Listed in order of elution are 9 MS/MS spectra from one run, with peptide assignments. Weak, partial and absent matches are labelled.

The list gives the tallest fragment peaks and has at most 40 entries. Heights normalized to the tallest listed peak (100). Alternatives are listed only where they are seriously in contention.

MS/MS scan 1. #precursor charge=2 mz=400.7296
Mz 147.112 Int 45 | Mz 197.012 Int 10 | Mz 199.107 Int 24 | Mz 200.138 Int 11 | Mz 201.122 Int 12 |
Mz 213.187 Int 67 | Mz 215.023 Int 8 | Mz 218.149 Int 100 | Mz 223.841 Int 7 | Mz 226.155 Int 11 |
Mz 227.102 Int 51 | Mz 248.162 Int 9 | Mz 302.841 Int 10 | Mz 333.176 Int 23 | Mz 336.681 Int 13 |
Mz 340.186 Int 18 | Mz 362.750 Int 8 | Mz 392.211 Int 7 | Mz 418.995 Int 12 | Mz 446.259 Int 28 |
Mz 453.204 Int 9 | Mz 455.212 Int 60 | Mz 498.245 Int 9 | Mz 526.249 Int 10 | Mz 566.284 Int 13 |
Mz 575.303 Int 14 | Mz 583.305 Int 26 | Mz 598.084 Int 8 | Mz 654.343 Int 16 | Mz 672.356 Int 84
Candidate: KPDELAK [90%]
Modified residues: none | Mass error: +0.8 ppm
Peak identities:
y2	218.149
y6	672.356
int(PDEL)	455.212
b4-NH3^2	227.102
y1	147.112
b5	583.305
b6	654.343
y5	575.303
b5-NH3	566.284
y6^2	336.681
y2-NH3	201.122
b2	226.155
y2-H2O	200.138
int(PDELA)	526.249
parent-NH3^2	392.211

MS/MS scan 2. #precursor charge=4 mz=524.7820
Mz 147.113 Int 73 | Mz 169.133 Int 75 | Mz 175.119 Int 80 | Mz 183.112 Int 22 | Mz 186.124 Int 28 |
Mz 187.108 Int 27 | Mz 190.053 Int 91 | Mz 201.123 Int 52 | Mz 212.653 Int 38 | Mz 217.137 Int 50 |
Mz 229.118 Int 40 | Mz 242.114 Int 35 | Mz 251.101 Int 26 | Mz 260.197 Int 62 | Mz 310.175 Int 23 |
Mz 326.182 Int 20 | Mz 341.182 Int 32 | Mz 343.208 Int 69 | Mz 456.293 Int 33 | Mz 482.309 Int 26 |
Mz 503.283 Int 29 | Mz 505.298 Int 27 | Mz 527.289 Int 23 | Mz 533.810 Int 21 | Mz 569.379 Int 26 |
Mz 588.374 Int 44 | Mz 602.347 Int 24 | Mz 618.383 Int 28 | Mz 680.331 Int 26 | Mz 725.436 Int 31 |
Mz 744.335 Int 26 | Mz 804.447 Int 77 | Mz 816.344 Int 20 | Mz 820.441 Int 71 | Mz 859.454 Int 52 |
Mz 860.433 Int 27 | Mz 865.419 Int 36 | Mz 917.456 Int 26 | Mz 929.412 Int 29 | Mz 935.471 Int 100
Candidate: ASLHHHISVAQTDELLPAR via the M+1 peak [90%]
Modified residues: none
Peak identities:
y1	175.119
y3	343.208
y4	456.293
y5	569.379
b10^2	527.289
y3-NH3	326.182

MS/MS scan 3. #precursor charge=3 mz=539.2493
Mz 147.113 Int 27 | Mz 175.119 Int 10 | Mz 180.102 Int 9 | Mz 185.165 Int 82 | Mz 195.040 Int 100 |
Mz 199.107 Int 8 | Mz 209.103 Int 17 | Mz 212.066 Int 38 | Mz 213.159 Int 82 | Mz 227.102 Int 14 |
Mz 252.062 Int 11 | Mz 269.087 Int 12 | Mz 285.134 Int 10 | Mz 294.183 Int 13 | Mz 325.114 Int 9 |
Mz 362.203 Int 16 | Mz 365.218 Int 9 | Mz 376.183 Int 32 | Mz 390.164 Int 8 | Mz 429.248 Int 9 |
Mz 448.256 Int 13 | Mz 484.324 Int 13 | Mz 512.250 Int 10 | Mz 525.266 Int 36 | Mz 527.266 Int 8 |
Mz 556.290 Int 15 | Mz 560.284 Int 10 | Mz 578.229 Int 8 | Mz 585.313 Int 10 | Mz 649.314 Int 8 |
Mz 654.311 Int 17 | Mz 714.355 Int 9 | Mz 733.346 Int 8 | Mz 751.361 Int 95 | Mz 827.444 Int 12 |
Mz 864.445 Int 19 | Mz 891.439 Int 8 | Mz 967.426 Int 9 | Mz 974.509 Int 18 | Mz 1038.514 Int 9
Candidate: NN[-17.0265]GTAHFLEHM[+15.9949]AFK [55%] or N[-17.0265]NGTAHFLEHM[+15.9949]AFK [20%]
The site of the modification is ambiguous.
Peak identities under the best match:
b2-NH3	195.040
b2	212.066
y1	147.113
y8-CH4SO	974.509
int(AH)	209.103
y4-CH4SO	448.256
y2	294.183
y7-CH4SO	827.444
b3	269.087
b3-NH3	252.062
int(HF)	285.134
y5-CH4SO	585.313
y4	512.250
y3	365.218
y6-CH4SO	714.355
y8	1038.514
b9	967.426
b6	578.229
y5	649.314
y7	891.439

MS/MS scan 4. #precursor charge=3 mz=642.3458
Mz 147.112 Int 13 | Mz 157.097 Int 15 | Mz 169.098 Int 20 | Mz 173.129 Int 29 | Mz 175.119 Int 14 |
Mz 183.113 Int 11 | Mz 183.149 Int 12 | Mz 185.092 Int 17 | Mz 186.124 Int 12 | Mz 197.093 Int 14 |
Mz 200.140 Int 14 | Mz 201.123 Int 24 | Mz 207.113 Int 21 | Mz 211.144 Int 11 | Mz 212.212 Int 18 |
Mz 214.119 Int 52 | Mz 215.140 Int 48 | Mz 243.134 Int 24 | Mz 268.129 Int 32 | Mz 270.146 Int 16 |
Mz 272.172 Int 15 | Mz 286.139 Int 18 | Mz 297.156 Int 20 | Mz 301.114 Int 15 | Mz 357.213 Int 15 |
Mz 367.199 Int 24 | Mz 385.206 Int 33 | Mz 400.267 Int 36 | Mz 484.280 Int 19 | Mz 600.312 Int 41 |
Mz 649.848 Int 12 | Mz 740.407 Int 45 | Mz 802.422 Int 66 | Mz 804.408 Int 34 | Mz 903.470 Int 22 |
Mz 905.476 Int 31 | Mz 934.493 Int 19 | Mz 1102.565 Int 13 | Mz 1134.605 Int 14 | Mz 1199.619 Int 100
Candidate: IEPSTVVPAQTPW[+3.9949]DKPR [85%]
Modified residues: oxidation to kynurenine on W13 | Mass error: +5.3 ppm
Peak identities:
y10	1199.619
y6	802.422
a2	215.140
y10^2	600.312
y3	400.267
int(PSTV)	385.206
int(PST-H2O)	268.129
b2	243.134
y7	903.470
int(PAQ)	297.156
int(PSTVV)	484.280
int(PST)	286.139
y2	272.172
y1	175.119
y9	1102.565
y11^2	649.848

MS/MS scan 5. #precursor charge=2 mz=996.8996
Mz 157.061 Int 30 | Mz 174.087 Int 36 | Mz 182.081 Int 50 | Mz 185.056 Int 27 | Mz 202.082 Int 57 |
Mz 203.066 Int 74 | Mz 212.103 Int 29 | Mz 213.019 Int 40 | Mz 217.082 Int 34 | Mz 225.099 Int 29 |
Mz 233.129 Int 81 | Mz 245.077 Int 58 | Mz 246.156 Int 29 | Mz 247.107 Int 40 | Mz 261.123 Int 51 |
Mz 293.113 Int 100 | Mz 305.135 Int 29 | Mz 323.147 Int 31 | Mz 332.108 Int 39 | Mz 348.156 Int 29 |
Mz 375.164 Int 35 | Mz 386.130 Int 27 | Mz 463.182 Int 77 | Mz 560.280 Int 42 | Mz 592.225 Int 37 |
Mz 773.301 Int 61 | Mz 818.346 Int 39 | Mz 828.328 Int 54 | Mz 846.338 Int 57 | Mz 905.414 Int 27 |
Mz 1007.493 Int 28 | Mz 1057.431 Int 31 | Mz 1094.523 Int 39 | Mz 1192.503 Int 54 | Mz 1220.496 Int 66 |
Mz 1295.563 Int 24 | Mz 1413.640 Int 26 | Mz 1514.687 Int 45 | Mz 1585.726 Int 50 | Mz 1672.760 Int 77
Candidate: NSDSFASHPNYPYSDEY [90%]
Modified residues: none | Mass error: +1.8 ppm
Peak identities:
y2-H2O	293.113
int(PYSD)	463.182
b11	1220.496
y6	773.301
b8	846.338
b2	202.082
b8-H2O	828.328
a11	1192.503
y1	182.081
int(SDE)	332.108
a8	818.346
int(PYSDE)	592.225
a2	174.087
int(PNY)	375.164
b10	1057.431
int(PYS)	348.156
b4-H2O	386.130
b2-NH3	185.056

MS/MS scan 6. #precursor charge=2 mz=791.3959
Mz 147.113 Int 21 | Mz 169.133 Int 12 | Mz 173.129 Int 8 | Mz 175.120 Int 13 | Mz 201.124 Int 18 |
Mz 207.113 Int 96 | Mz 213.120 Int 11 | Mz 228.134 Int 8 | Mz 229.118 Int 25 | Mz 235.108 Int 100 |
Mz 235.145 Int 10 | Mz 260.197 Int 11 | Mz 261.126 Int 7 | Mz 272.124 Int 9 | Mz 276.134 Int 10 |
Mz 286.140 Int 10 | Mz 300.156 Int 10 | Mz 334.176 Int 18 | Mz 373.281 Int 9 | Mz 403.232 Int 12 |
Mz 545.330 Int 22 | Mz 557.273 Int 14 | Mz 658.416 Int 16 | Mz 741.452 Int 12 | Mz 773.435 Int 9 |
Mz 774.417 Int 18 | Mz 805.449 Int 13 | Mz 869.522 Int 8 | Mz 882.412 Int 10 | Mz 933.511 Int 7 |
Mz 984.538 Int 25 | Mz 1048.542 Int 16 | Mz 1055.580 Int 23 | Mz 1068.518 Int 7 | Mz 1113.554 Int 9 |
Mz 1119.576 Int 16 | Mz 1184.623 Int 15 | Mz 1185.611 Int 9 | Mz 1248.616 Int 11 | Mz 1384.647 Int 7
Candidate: AYVEAN[+0.9840]QM[+15.9949]LGDLIK [98%]
Modified residues: deamidation on N6 and oxidation on M8 | Mass error: +1.0 ppm
Peak identities:
b2	235.108
a2	207.113
y9-CH4SO	984.538
int(VE)	229.118
y10-CH4SO	1055.580
y5	545.330
y1	147.113
int(VE-CO)	201.124
b3	334.176
y9	1048.542
y10	1119.576
y6	658.416
y11-CH4SO	1184.623
y7	805.449
y7^2	403.232
y7-CH4SO	741.452
y2	260.197
y11	1248.616
int(VEA)	300.156
int(LGD)	286.140
y3	373.281
int(M[+15.9949]L)	261.126
y8	933.511

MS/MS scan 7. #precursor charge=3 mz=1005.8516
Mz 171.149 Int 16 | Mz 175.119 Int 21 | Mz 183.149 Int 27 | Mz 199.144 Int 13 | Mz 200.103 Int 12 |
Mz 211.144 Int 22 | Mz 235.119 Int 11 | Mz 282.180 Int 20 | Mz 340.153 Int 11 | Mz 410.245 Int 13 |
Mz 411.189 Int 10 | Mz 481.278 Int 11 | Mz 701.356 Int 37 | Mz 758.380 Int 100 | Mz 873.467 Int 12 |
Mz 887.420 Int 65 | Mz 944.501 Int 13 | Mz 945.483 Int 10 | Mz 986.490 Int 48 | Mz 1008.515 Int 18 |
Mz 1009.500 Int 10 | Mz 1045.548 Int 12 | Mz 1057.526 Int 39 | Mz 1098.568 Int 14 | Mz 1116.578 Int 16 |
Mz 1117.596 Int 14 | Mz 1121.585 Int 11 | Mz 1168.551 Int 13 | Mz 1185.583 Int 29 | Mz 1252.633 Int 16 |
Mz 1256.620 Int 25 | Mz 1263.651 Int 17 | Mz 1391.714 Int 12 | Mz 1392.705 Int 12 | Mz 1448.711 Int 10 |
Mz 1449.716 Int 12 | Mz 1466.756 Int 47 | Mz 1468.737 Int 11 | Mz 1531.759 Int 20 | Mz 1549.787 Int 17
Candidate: VVFNYLHATAFQGTPLAQAVEGPSENVR [99%]
Modified residues: none | Mass error: +2.6 ppm
Peak identities:
y7	758.380
y8	887.420
y9	986.490
y14	1466.756
y10	1057.526
y6	701.356
y11	1185.583
int(PL-CO)	183.149
y12	1256.620
int(PL)	211.144
y1	175.119
int(PLA)	282.180
b14-H2O	1531.759
b14	1549.787
b11	1263.651
b10	1116.578
a2	171.149
b10-H2O	1098.568
b2	199.144
b8	944.501
y11-NH3	1168.551
int(AQ)	200.103
b7	873.467
b9	1045.548
b12	1391.714
int(PLAQA)	481.278

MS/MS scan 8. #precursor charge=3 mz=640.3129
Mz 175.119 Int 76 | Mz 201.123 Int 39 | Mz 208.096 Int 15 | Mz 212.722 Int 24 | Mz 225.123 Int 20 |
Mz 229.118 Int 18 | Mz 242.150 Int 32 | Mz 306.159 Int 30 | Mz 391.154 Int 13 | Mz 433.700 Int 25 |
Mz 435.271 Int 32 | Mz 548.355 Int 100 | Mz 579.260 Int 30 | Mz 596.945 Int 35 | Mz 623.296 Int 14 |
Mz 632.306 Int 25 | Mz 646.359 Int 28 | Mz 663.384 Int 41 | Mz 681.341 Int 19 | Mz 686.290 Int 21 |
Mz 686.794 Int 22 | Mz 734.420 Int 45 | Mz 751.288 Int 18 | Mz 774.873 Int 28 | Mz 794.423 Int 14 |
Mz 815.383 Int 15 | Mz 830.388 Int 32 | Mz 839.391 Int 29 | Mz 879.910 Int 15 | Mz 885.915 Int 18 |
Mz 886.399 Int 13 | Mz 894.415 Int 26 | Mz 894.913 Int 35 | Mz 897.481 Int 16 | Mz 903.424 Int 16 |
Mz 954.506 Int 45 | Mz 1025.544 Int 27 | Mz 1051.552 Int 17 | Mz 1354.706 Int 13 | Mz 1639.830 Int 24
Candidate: IQEGVESLAGYADIFLR, carrying a calcium ion in place of two protons (+37.947 Da) at an undetermined site [90%]
Peak identities:
y4	548.355
y1	175.119
y8	954.506
y6	734.420
y5	663.384
int(SL)	201.123
y16-NH3^2	894.913
y3	435.271
y15-H2O^2	830.388
b2	242.150
y15^2	839.391
y5-NH3	646.359
y9	1025.544
y16-H2O^2	894.415
b2-NH3	225.123
int(VE)	229.118
y16^2	903.424
y7	897.481
y12	1354.706

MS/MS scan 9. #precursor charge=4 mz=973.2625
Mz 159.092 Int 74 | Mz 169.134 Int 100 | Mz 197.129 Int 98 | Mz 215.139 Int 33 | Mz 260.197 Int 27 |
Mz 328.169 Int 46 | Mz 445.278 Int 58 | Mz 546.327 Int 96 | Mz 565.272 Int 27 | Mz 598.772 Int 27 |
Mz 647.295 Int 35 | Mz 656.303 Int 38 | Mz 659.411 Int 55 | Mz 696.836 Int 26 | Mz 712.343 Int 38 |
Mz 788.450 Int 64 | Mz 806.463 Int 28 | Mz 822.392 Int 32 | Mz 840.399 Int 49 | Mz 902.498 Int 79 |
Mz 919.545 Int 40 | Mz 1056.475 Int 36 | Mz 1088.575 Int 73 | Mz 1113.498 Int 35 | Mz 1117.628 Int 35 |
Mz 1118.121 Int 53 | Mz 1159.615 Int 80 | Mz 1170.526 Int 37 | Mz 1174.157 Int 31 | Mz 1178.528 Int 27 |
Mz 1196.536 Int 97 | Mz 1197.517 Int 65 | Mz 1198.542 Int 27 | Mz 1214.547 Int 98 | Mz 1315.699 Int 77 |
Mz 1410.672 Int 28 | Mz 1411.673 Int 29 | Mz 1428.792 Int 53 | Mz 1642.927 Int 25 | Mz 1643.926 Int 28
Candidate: ELANHFQSEGTPVMIGGGVLAHTILGVAWNEITGQIK via the M+2 peak [99%]
Modified residues: none
Peak identities:
int(PV-CO)	169.134
int(PV)	197.129
b11	1214.547
b11-H2O	1196.536
y5	546.327
y10	1159.615
y8	902.498
y12	1315.699
imm. W	159.092
y9	1088.575
b11-NH3	1197.517
y7	788.450
y4	445.278
y6	659.411
y22^2 isotope	1118.121
y13	1428.792
b7	840.399
int(PVM)	328.169
b6	712.343
b12^2	656.303
b9	1056.475
b10	1113.498
y22^2	1117.628
b12-H2O^2	647.295
a2	215.139
b7-H2O	822.392
y23^2	1174.157
b13 isotope	1411.673
b13	1410.672
y15 isotope	1643.926
y2	260.197
b5	565.272
b11-H2O^2	598.772
b13-H2O^2	696.836
y15	1642.927

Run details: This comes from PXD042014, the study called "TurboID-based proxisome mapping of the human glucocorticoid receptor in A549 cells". organism=Homo sapiens. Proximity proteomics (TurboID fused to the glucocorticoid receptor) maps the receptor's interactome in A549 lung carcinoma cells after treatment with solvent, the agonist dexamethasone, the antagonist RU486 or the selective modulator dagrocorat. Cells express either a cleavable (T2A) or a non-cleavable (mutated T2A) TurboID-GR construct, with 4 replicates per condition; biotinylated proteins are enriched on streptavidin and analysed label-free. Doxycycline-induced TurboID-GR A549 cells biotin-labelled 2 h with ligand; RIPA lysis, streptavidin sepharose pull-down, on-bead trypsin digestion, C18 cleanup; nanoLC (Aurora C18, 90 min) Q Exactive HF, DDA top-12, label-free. The protein sample was treated with trypsin for digestion. How were the spectra acquired? On Q Exactive HF, using HCD.